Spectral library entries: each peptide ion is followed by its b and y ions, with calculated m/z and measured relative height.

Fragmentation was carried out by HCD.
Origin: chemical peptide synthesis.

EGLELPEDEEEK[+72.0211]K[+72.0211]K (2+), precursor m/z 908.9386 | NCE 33
1275.595:528 = y_9+
1049.500:165 = y_7+
676.388:134 = y_4+
639.335:447 = b_6+
547.345:427 = y_3+
429.198:724 = b_4+
347.229:506 = y_2+
300.155:962 = b_3+
187.071:999 = b_2+
147.113:152 = y_1+

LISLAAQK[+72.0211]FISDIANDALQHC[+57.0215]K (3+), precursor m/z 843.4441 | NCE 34
685.345:267 = y_5+
427.292:133 = b_4+
314.207:723 = b_3+
227.175:999 = b_2+
147.113:638 = y_1+

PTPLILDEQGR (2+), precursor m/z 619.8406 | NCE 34
1141.621:59 = y_10+
1040.573:999 = y_9+
943.521:331 = y_8+
830.437:865 = y_7+
717.353:889 = y_6+
604.269:337 = y_5+
571.314:45 = y_10++
520.790:353 = y_9++
489.242:270 = y_4+
409.245:102 = b_4+
360.199:90 = y_3+
296.160:35 = b_3+
232.140:26 = y_2+
199.108:273 = b_2+
175.119:564 = y_1+

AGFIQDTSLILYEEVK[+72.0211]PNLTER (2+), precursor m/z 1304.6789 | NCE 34
1675.890:71 = y_13+
1562.806:443 = y_12+
1451.742:306 = b_13+
1449.722:414 = y_11+
1286.659:278 = y_10+
1159.636:73 = b_11+
1157.616:204 = y_9+
1046.552:110 = b_10+
1046.544:110 = y_17++
1028.573:210 = y_8+
929.505:331 = y_7+
820.384:79 = b_8+
729.389:999 = y_6+
517.277:58 = b_5+
405.209:140 = y_3+
389.218:169 = b_4+
276.134:336 = b_3+
175.119:433 = y_1+